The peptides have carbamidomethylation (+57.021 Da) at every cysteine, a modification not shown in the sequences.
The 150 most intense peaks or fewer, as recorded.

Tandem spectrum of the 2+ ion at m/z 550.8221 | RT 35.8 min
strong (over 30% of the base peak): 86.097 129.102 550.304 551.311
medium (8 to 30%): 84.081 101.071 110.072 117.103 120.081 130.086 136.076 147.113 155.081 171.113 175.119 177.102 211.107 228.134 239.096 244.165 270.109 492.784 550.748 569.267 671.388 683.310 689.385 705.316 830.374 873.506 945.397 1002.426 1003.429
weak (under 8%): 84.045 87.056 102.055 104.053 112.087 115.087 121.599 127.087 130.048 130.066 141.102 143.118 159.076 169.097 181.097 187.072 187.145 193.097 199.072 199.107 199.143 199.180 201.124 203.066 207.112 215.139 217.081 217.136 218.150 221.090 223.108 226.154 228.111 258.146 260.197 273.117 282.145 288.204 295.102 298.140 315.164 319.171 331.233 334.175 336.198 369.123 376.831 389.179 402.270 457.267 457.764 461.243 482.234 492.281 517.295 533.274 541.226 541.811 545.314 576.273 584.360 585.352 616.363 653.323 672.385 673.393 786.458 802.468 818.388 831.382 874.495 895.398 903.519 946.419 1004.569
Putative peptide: VQSGIVDAALK - 90%
Mods: none
Elemental formula: C48H85N13O16
Bond coverage: 8 of 10
Peak assignments: 147.113 y1, 260.197 y2, 331.233 y3, 402.270 y4, 517.295 y5, 616.363 y6, 786.458 y8, 873.506 y9, 228.134 b2, 315.164 b3, 129.102 y1-H2O, 130.086 y1-NH3, 492.281 y10-H2O++, 211.107 b2-NH3, 298.140 b3-NH3, 541.811 precursor-H2O++, 258.146 internal SGI, 273.117 internal QSG, 84.045 imm(Q-NH3), 84.081 imm(K-NH3), 86.097 imm(L/I), 101.071 imm(Q), 492.784 y10-H2O++ M+1

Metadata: The sample was sourced from Frankia alni. Recorded for this sample: strain: ACN14a. Enzyme: trypsin. MS/MS acquired on Q Exactive HF.